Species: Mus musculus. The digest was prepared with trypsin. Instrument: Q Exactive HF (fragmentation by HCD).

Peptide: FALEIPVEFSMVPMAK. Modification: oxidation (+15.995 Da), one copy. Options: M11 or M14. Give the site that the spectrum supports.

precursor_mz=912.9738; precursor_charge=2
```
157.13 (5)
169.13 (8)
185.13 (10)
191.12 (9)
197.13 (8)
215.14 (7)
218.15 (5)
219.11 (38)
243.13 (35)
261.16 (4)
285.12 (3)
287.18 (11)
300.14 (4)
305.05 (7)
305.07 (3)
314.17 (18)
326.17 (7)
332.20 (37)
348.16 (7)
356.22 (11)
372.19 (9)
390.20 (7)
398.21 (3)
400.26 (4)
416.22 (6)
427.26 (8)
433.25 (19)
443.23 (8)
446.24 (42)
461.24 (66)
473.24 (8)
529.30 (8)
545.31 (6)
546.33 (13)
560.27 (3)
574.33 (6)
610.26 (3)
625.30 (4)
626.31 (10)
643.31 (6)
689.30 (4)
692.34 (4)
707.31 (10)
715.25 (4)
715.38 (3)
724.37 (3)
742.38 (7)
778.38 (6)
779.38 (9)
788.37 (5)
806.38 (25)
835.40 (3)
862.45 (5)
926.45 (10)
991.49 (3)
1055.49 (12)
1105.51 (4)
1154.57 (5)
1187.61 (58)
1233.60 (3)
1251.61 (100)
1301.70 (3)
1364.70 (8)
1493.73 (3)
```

A fit to y4 at 446.24 and y5 at 545.31 is obtained with M11 and not with M14. M11 carries the modification: FALEIPVEFSM[Oxidation]VPMAK.

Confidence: secure, 99%
Matched peaks: 1251.61 = y11, 461.24 = b4, 1187.61 = y11-64, 446.24 = y4, 219.11 = b2, 332.20 = b3, 243.13 = int LE, 433.25 = a4, 314.17 = int ALE, 546.33 = a5, 1055.49 = y9, 356.22 = int LEI, 185.13 = int AL, 926.45 = y8, 626.31 = y11^2, 707.31 = int PVEFSM[Oxidation], 779.38 = y7, 191.12 = a2, 443.23 = b4-18, 473.24 = int PVEF, 427.26 = int ALEI, 1364.70 = y12, 169.13 = int PV-28, 197.13 = int PV, 215.14 = int LE-28, 326.17 = int PVE, 574.33 = b5, 545.31 = y5, 862.45 = y8-64, 157.13 = int AL-28, 1154.57 = y10, 218.15 = y2, 692.34 = y6, 300.14 = int PMA, 715.38 = y7-64, 991.49 = y9-64, 1233.60 = y11-18, 560.27 = int PVEFS, 1493.73 = y13